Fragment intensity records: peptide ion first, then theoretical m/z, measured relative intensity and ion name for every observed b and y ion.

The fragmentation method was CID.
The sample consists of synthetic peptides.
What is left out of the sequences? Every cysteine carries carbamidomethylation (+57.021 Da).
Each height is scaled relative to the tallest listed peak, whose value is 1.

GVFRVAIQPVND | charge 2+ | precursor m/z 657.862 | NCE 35
248.0877 [0.09] <y2>
304.1656 [0.01] <b3>
347.1561 [0.01] <y3>
372.2318 [0.01] <b7^2>
436.2610 [0.01] <b8^2>
444.2089 [0.84] <y4>
460.2667 [0.01] <b4>
484.7874 [0.01] <b9^2>
506.2827 [0.01] <y9^2>
534.3217 [0.05] <b10^2>
559.3351 [0.02] <b5>
572.2675 [0.27] <y5>
579.8170 [0.01] <y10^2>
591.3431 [0.12] <b11^2>
630.3722 [0.06] <b6>
685.3515 [0.03] <y6>
743.4563 [0.38] <b7>
756.3887 [0.01] <y7>
855.4570 [0.01] <y8>
871.5148 [1.00] <b8>
968.5676 [0.01] <b9>
1011.5582 [0.01] <y9>
1067.6360 [0.10] <b10>
1158.6266 [0.01] <y10>
1181.6790 [0.01] <b11>

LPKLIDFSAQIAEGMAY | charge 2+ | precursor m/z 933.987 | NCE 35
339.2391 [0.07] <b3>
384.1588 [0.07] <y3>
441.1802 [0.06] <y4>
452.3231 [0.16] <b4>
493.2895 [0.01] <b9^2>
557.3188 [0.02] <b10^2>
565.4072 [0.26] <b5>
570.2228 [0.14] <y5>
641.2599 [0.29] <y6>
649.3793 [0.03] <b12^2>
680.4341 [0.38] <b6>
713.9006 [0.11] <b13^2>
742.4114 [0.25] <b14^2>
754.3440 [0.19] <y7>
807.9316 [0.44] <b15^2>
827.5026 [0.52] <b7>
828.9187 [0.12] <y15^2>
843.4502 [0.62] <b16^2>
877.4451 [0.15] <y16^2>
882.4026 [0.16] <y8>
914.5346 [0.20] <b8>
953.4397 [0.09] <y9>
985.5717 [0.26] <b9>
1040.4717 [0.09] <y10>
1113.6302 [0.54] <b10>
1187.5402 [0.19] <y11>
1226.7144 [1.00] <b11>
1297.7515 [0.59] <b12>
1302.5671 [0.12] <y12>
1415.6511 [0.03] <y13>
1426.7941 [0.45] <b13>
1483.8156 [0.12] <b14>
1528.7352 [0.03] <y14>
1614.8560 [0.05] <b15>
1656.8302 [0.02] <y15>
1685.8931 [0.01] <b16>

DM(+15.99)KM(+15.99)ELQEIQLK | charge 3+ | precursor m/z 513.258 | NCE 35
147.1128 [0.09] <y1>
196.0859 [0.01] <b3^2>
251.1734 [0.17] <y4^2>
260.1969 [0.12] <y2>
263.0696 [0.16] <b2>
269.6036 [0.05] <b4^2>
334.1249 [0.08] <b5^2>
379.7240 [0.15] <y6^2>
388.2554 [0.11] <y3>
390.6670 [0.44] <b6^2>
391.1646 [0.22] <b3>
436.2660 [0.20] <y7^2>
454.6963 [0.33] <b7^2>
500.7873 [0.11] <y8^2>
501.3395 [0.79] <y4>
519.2175 [0.06] <b8^2>
538.2000 [0.06] <b4>
574.3050 [0.07] <y9^2>
575.7596 [0.08] <b9^2>
630.3821 [1.00] <y5>
638.3525 [0.69] <y10^2>
639.7889 [0.34] <b10^2>
667.2426 [0.27] <b5>
696.3309 [0.17] <b11^2>
711.8702 [0.03] <y11^2>
758.4407 [0.91] <y6>
780.3267 [0.25] <b6>
871.5247 [0.02] <y7>
908.3852 [0.03] <b7>
1000.5673 [0.01] <y8>
1037.4279 [0.01] <b8>
1150.5118 [0.01] <b9>

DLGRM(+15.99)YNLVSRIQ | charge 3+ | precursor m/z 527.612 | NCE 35
229.1183 [0.05] <b2>
252.1505 [0.01] <y4^2>
260.1605 [0.02] <y2>
286.1397 [0.01] <b3>
295.1418 [0.01] <b5^2>
301.6847 [0.05] <y5^2>
358.2267 [0.06] <y6^2>
376.6734 [0.02] <b6^2>
415.2481 [0.05] <y7^2>
416.2616 [0.07] <y3>
433.6949 [0.15] <b7^2>
442.2408 [0.03] <b4>
490.2369 [1.00] <b8^2>
496.7798 [0.02] <y8^2>
503.2936 [0.82] <y4>
539.7711 [0.31] <b9^2>
570.2975 [0.01] <y9^2>
583.2872 [0.04] <b10^2>
589.2762 [0.01] <b5>
602.3621 [0.59] <y5>
648.3481 [0.01] <y10^2>
661.3377 [0.13] <b11^2>
676.8588 [0.50] <y11^2>
715.4461 [0.10] <y6>
717.8798 [0.21] <b12^2>
733.4008 [0.01] <y12^2>
752.3396 [0.04] <b6>
829.4890 [0.02] <y7>
866.3825 [0.05] <b7>
979.4666 [0.07] <b8>
992.5524 [0.01] <y8>
1078.5350 [0.01] <b9>

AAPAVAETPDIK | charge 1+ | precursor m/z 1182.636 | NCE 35
375.2238 [0.02] <y3>
410.2398 [0.10] <b5>
472.2766 [0.55] <y4>
481.2769 [0.10] <b6>
573.3243 [0.43] <y5>
610.3195 [0.14] <b7>
702.3668 [0.18] <y6>
711.3672 [0.48] <b8>
773.4039 [0.32] <y7>
808.4199 [0.02] <b9>
872.4724 [0.18] <y8>
923.4469 [0.18] <b10>
943.5095 [0.03] <y9>
1036.5310 [0.36] <b11>
1040.5623 [1.00] <y10>
1111.5994 [0.03] <y11>

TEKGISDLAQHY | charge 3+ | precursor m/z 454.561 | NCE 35
180.0999 [0.01] <b3^2>
182.0812 [0.04] <y1>
224.1030 [0.01] <y3^2>
231.0975 [0.06] <b2>
259.6215 [0.11] <y4^2>
265.1526 [0.01] <b5^2>
308.6687 [0.03] <b6^2>
316.1635 [0.23] <y5^2>
319.1401 [0.09] <y2>
359.1925 [0.02] <b3>
366.1821 [0.28] <b7^2>
373.6770 [0.06] <y6^2>
416.2140 [0.01] <b4>
417.1931 [0.10] <y7^2>
422.7242 [0.52] <b8^2>
447.1987 [0.07] <y3>
458.2427 [0.01] <b9^2>
502.2458 [0.02] <y9^2>
518.2358 [1.00] <y4>
522.2720 [0.02] <b10^2>
529.2980 [0.11] <b5>
566.2933 [0.19] <y10^2>
590.8015 [0.07] <b11^2>
616.3301 [0.06] <b6>
631.3198 [0.19] <y5>
731.3570 [0.34] <b7>
746.3468 [0.04] <y6>
833.3788 [0.01] <y7>
844.4411 [0.06] <b8>
915.4782 [0.01] <b9>
1003.4843 [0.01] <y9>
1043.5367 [0.01] <b10>

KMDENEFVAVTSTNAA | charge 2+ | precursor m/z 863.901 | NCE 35
275.1350 [0.01] <y3>
375.1697 [0.01] <b3>
376.1827 [0.02] <y4>
463.2147 [0.04] <y5>
497.2209 [0.01] <b8^2>
504.2122 [0.03] <b4>
564.2624 [0.31] <y6>
582.2737 [0.01] <b10^2>
618.2552 [0.02] <b5>
632.7975 [0.05] <b11^2>
663.3308 [0.12] <y7>
676.3135 [0.02] <b12^2>
726.8374 [0.04] <b13^2>
734.3679 [0.31] <y8>
747.2978 [0.06] <b6>
783.8589 [0.07] <b14^2>
819.3774 [1.00] <b15^2>
833.4363 [0.10] <y9>
894.3662 [0.10] <b7>
980.5048 [0.05] <y10>
993.4346 [0.49] <b8>
1064.4717 [0.19] <b9>
1109.5474 [0.01] <y11>
1163.5402 [0.64] <b10>
1223.5902 [0.01] <y12>
1264.5878 [0.17] <b11>
1351.6199 [0.04] <b12>
1352.6328 [0.02] <y13>
1452.6675 [0.03] <b13>
1467.6598 [0.01] <y14>
1566.7104 [0.01] <b14>
1598.7003 [0.01] <y15>

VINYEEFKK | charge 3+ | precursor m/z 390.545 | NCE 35
138.1075 [0.01] <y2^2>
147.1128 [0.01] <y1>
211.6417 [0.01] <y3^2>
213.1598 [0.14] <b2>
275.2078 [0.01] <y2>
276.1630 [0.01] <y4^2>
327.2027 [0.01] <b3>
340.6843 [0.01] <y5^2>
422.2160 [0.07] <y6^2>
422.2762 [0.07] <y3>
479.2375 [1.00] <y7^2>
490.2660 [0.01] <b4>
535.7795 [0.26] <y8^2>
551.3188 [0.02] <y4>
619.3086 [0.01] <b5>
680.3614 [0.03] <y5>
748.3512 [0.01] <b6>
843.4247 [0.01] <y6>
895.4196 [0.01] <b7>
957.4677 [0.01] <y7>

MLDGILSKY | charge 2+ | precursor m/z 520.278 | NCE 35
182.0812 [0.28] <y1>
245.1318 [0.07] <b2>
310.1761 [0.06] <y2>
312.1918 [0.01] <y5^2>
360.1588 [0.06] <b3>
397.2082 [0.09] <y3>
398.2160 [0.02] <y7^2>
417.1802 [0.03] <b4>
429.7413 [1.00] <b8^2>
454.7580 [0.02] <y8^2>
510.2922 [0.22] <y4>
530.2643 [0.05] <b5>
623.3763 [0.01] <y5>
643.3484 [0.07] <b6>
680.3978 [0.07] <y6>
730.3804 [0.08] <b7>
795.4247 [0.27] <y7>
858.4753 [0.61] <b8>
908.5088 [0.04] <y8>

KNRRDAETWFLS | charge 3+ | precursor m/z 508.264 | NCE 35
200.1268 [0.01] <b3^2>
219.1339 [0.03] <y2>
243.1452 [0.01] <b2>
278.1773 [0.01] <b4^2>
335.6908 [0.01] <b5^2>
366.2024 [0.01] <y3>
371.2094 [0.01] <b6^2>
399.2463 [0.01] <b3>
435.7307 [0.11] <b7^2>
486.2545 [0.01] <b8^2>
552.2817 [0.01] <y4>
562.7722 [0.01] <y9^2>
579.2941 [0.07] <b9^2>
640.8228 [0.01] <y10^2>
652.8284 [0.36] <b10^2>
653.3293 [0.47] <y5>
670.3743 [0.01] <b5>
697.8442 [0.01] <y11^2>
709.3704 [1.00] <b11^2>
741.4114 [0.01] <b6>
782.3719 [0.01] <y6>
853.4091 [0.01] <y7>
870.4540 [0.01] <b7>
968.4360 [0.01] <y8>

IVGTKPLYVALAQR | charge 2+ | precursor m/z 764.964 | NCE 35
213.1598 [0.01] <b2>
270.1812 [0.02] <b3>
303.1775 [0.01] <y2>
355.2340 [0.01] <b7^2>
371.2289 [0.06] <b4>
374.2146 [0.02] <y3>
467.2794 [0.01] <y8^2>
486.2999 [0.01] <b9^2>
487.2987 [0.02] <y4>
499.3239 [0.05] <b5>
515.8058 [0.01] <y9^2>
558.3358 [0.05] <y5>
578.3604 [0.01] <b11^2>
579.8533 [0.07] <y10^2>
596.3766 [0.01] <b6>
630.3771 [0.02] <y11^2>
657.4042 [0.07] <y6>
658.8879 [0.24] <y12^2>
677.9083 [0.01] <b13^2>
708.4221 [0.09] <y13^2>
709.4607 [0.03] <b7>
820.4676 [0.05] <y7>
872.5240 [0.02] <b8>
933.5516 [0.03] <y8>
971.5924 [0.02] <b9>
1030.6044 [1.00] <y9>
1042.6295 [0.01] <b10>
1155.7136 [0.02] <b11>
1158.6993 [0.06] <y10>
1226.7507 [0.01] <b12>
1259.7471 [0.01] <y11>
1316.7686 [0.04] <y12>
1354.8093 [0.01] <b13>

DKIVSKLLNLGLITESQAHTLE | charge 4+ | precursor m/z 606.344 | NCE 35
224.4744 [0.01] <b6^3>
244.1292 [0.03] <b2>
250.1292 [0.01] <y4^2>
261.1445 [0.05] <y2>
262.1691 [0.01] <b7^3>
272.1605 [0.01] <b5^2>
336.2080 [0.01] <b6^2>
349.6770 [0.01] <y6^2>
357.2133 [0.03] <b3>
362.1922 [0.03] <y3>
393.1931 [0.09] <y7^2>
432.2746 [0.01] <b12^3>
449.2920 [0.04] <b8^2>
456.2816 [0.05] <b4>
457.7143 [0.09] <y8^2>
469.9693 [0.08] <b13^3>
499.2511 [0.24] <y4>
503.6519 [0.26] <b14^3>
506.3135 [0.05] <b9^2>
508.2382 [0.16] <y9^2>
543.3137 [0.05] <b5>
546.6661 [0.12] <b15^3>
562.8555 [0.27] <b10^2>
564.7802 [0.12] <y10^2>
570.2882 [0.57] <y5>
575.6768 [0.30] <b16^3>
591.3663 [0.08] <b11^2>
621.3223 [0.02] <y11^2>
627.3544 [0.02] <y17^3>
642.0420 [0.18] <b18^3>
647.9083 [0.31] <b12^2>
656.3651 [0.03] <y18^3>
671.4086 [0.03] <b6>
687.7283 [0.25] <b19^3>
689.3879 [0.05] <y19^3>
698.3468 [0.18] <y6>
704.4503 [0.74] <b13^2>
721.4108 [1.00] <b20^3>
727.0826 [0.06] <y20^3>
754.9742 [0.37] <b14^2>
769.7809 [0.04] <y21^3>
784.4927 [0.02] <b7>
785.3788 [0.28] <y7>
819.4955 [0.56] <b15^2>
819.9385 [0.56] <y15^2>
863.0115 [0.07] <b16^2>
876.4805 [0.01] <y16^2>
897.5768 [0.04] <b8>
914.4214 [0.09] <y8>
940.5280 [0.01] <y17^2>
962.5593 [0.01] <b18^2>
1011.6197 [0.01] <b9>
1015.4691 [0.04] <y9>
1031.0887 [0.01] <b19^2>
1081.6127 [0.20] <b20^2>
1090.1202 [0.01] <y20^2>
1124.7037 [0.01] <b10>
1128.5531 [0.01] <y10>
1181.7252 [0.01] <b11>
1298.6587 [0.01] <y12>

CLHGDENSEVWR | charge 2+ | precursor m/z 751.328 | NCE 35
274.1220 [0.01] <b2>
361.1983 [0.03] <y2>
395.6957 [0.01] <y6^2>
411.1809 [0.09] <b3>
457.1771 [0.01] <b8^2>
460.2170 [0.05] <y7^2>
460.2667 [0.05] <y3>
468.2024 [0.02] <b4>
546.2413 [0.01] <y9^2>
571.2325 [0.01] <b10^2>
583.2293 [0.04] <b5>
589.3093 [0.02] <y4>
614.7707 [1.00] <y10^2>
664.2722 [0.01] <b11^2>
671.3127 [0.03] <y11^2>
676.3413 [0.06] <y5>
712.2719 [0.03] <b6>
790.3842 [0.06] <y6>
826.3148 [0.02] <b7>
913.3469 [0.01] <b8>
919.4268 [0.11] <y7>
1034.4537 [0.08] <y8>
1042.3894 [0.04] <b9>
1091.4752 [0.44] <y9>
1141.4579 [0.05] <b10>
1228.5342 [0.10] <y10>
1327.5372 [0.03] <b11>